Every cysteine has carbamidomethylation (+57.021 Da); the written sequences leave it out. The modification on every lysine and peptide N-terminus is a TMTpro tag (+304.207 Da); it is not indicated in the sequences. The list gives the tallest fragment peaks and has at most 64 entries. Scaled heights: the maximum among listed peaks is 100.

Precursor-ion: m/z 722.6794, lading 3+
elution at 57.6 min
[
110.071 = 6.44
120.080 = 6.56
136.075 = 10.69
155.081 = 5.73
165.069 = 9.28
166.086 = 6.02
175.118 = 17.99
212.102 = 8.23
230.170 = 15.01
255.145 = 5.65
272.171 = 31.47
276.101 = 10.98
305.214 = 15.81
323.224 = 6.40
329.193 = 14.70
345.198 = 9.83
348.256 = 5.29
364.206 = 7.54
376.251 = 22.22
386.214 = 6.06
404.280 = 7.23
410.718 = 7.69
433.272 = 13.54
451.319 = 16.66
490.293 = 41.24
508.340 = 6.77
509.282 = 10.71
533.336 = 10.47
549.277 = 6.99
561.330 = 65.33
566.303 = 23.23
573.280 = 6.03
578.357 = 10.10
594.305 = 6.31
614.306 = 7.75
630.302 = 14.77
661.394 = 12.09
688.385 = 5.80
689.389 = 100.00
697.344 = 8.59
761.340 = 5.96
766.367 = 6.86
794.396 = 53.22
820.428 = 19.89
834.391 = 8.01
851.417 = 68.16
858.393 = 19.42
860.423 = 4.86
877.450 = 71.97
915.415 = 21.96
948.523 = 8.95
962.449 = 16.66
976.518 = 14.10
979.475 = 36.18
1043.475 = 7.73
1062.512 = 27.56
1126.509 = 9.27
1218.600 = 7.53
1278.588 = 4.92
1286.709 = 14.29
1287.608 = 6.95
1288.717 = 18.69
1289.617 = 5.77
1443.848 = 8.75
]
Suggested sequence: AGGAQMGVM[Oxidation]QGPMGPM[Oxidation]GPR, 95%
Precursor mass error: -0.5 ppm; Explained intensity: 73%; Cleavages seen: 17 of 18; Species: Mus musculus; Neutral mass: 2165.016 Da; Order not shown by the fragments: P15-M16
Explained peaks:
[
110.071 = 6.44 <?>
120.080 = 6.56 <?>
136.075 = 10.69 <?>
155.081 = 5.73 <GP internal>
165.069 = 9.28 <?>
166.086 = 6.02 <?>
175.118 = 17.99 <y1>
212.102 = 8.23 <?>
230.170 = 15.01 <?>
255.145 = 5.65 <y2-17>
272.171 = 31.47 <y2>
276.101 = 10.98 <M[Oxidation]Q internal>
305.214 = 15.81 <tag ion>
323.224 = 6.40 <?>
329.193 = 14.70 <y3>
345.198 = 9.83 <?>
348.256 = 5.29 <a1>
364.206 = 7.54 <?>
376.251 = 22.22 <b1>
386.214 = 6.06 <?>
404.280 = 7.23 <?>
410.718 = 7.69 <?>
433.272 = 13.54 <b2>
451.319 = 16.66 <?>
490.293 = 41.24 <b3>
508.340 = 6.77 <?>
509.282 = 10.71 <y5-64>
533.336 = 10.47 <a4>
549.277 = 6.99 <?>
561.330 = 65.33 <b4>
566.303 = 23.23 <y6-64>
573.280 = 6.03 <y5>
578.357 = 10.10 <?>
594.305 = 6.31 <?>
614.306 = 7.75 <?>
630.302 = 14.77 <y6>
661.394 = 12.09 <a5>
688.385 = 5.80 <?>
689.389 = 100.00 <b5>
697.344 = 8.59 <y7-64>
761.340 = 5.96 <y7>
766.367 = 6.86 <?>
794.396 = 53.22 <y8-64>
820.428 = 19.89 <b6>
834.391 = 8.01 <?>
851.417 = 68.16 <y9-64>
858.393 = 19.42 <y8>
860.423 = 4.86 <b7-17>
877.450 = 71.97 <b7>
915.415 = 21.96 <y9>
948.523 = 8.95 <a8>
962.449 = 16.66 <?>
976.518 = 14.10 <b8>
979.475 = 36.18 <y10-64>
1043.475 = 7.73 <y10>
1062.512 = 27.56 <?>
1126.509 = 9.27 <y11-64>
1218.600 = 7.53 <?>
1278.588 = 4.92 <?>
1286.709 = 14.29 <?>
1287.608 = 6.95 <?>
1288.717 = 18.69 <?>
1289.617 = 5.77 <?>
1443.848 = 8.75 <?>
]

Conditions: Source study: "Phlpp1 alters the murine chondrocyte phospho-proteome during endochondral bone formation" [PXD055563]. Taxon: Mus musculus. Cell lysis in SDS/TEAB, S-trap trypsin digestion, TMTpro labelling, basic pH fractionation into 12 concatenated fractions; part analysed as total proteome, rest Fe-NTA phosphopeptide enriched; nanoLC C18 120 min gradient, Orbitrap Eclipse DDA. Sample conditions: material: chondrocytes; extract: total protein (unenriched); fraction: 12. The sample was digested using trypsin.